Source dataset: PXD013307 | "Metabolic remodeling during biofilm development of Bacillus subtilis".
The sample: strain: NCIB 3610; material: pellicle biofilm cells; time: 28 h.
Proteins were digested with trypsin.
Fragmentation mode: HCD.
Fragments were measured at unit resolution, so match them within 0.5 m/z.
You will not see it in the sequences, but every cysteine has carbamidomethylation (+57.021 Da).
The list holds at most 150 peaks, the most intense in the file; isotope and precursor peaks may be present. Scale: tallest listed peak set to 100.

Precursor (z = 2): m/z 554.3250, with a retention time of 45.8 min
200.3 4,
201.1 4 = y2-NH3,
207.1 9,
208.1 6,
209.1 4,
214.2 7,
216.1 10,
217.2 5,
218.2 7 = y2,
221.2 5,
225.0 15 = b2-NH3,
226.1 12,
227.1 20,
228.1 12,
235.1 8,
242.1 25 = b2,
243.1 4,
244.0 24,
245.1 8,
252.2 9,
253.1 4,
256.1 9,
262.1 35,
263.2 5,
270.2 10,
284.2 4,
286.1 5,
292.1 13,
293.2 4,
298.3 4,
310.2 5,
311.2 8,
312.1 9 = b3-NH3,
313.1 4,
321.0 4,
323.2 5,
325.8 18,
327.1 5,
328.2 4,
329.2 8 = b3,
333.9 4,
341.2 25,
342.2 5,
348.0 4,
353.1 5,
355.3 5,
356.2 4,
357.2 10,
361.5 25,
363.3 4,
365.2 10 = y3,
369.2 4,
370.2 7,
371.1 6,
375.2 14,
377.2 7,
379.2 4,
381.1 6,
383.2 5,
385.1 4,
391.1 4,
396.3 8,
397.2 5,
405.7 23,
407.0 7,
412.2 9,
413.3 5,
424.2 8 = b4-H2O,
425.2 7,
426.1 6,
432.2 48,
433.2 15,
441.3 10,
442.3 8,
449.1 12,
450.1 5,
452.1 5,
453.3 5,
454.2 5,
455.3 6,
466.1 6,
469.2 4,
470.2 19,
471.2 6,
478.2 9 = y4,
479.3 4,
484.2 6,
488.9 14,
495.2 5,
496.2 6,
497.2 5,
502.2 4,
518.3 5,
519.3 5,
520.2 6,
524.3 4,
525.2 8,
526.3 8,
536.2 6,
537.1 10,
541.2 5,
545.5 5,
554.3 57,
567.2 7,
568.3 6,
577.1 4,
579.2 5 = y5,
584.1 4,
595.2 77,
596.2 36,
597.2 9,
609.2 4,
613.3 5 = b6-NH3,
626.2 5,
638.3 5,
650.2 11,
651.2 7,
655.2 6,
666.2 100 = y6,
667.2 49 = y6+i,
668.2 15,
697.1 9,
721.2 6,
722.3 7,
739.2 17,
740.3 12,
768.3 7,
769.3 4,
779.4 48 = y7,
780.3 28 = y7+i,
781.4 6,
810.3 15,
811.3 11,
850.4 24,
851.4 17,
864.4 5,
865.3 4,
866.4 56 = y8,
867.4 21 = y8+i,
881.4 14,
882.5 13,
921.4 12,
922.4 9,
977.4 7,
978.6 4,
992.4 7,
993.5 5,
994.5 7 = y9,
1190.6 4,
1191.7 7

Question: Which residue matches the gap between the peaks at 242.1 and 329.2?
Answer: gap=87.1; residue=serine (S); residue mass=87.0

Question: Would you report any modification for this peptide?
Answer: Modifications to report: none.

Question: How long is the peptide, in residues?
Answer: The peptide is 10 residues long.

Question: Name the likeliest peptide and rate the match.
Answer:
* LQSLSTLFAK (0.99)